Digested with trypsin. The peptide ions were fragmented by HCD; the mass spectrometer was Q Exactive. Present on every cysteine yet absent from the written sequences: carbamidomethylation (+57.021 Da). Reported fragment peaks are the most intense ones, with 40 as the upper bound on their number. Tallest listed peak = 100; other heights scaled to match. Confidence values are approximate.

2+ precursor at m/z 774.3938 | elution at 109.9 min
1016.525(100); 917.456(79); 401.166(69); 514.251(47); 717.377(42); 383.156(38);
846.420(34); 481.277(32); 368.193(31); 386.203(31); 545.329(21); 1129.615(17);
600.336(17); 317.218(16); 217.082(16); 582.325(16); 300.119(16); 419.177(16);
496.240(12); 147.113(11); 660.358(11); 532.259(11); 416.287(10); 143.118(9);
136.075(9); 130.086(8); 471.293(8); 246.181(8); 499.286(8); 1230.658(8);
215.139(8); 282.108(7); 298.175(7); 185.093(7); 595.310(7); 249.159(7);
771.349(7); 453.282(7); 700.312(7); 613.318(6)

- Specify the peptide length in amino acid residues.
  It has 15 residues.

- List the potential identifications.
  DTTTIVAEGN(+0.98)EVAVK, 99%

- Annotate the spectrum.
  * 147.113 = y1 +K
* 246.181 = y2 +V
* 317.218 = y3 +A
* 416.287 = y4 +V
* 545.329 = y5 +E
* 660.358 = y6 +N(+0.98)
* 717.377 = y7 +G
* 846.420 = y8 +E
* 917.456 = y9 +A
* 1016.525 = y10 +V
* 1129.615 = y11 +I
* 1230.658 = y12 +T
* 217.082 = b2 +DT
* 419.177 = b4 +TT
* 532.259 = b5 +I
* 130.086 = y1-NH3
* 300.119 = b3-H2O
* 401.166 = b4-H2O
* 514.251 = b5-H2O
* 613.318 = b6-H2O
* 215.139 = TI internal

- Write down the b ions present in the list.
  b2, b4 and b5.

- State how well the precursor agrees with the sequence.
  The m/z should be 774.3936 in theory, so the error is +0.3 ppm.